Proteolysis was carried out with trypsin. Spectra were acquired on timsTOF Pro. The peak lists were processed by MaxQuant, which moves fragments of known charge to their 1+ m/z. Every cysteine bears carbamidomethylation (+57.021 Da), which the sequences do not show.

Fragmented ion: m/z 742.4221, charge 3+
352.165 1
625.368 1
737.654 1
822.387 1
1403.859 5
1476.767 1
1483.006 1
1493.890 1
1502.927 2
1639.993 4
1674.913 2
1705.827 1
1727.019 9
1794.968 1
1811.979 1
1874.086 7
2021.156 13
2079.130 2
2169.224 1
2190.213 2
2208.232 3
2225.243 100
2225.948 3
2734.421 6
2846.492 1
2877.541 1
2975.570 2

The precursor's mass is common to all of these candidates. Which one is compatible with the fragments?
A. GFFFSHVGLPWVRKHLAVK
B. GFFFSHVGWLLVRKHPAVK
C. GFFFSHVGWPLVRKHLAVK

GFFFSHVGWLLVRKHPAVK, candidate B.

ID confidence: 99%
Labelled peaks: 1403.859 is y12, 1502.927 is y13, 1639.993 is y14, 1727.019 is y15, 1874.086 is y16, 625.368 is y16+++, 2021.156 is y17, 352.165 is b3, 822.387 is b7, 1674.913 is b14, 1811.979 is b15, 2079.130 is b18, 1794.968 is b15-NH3, 2225.243 is parent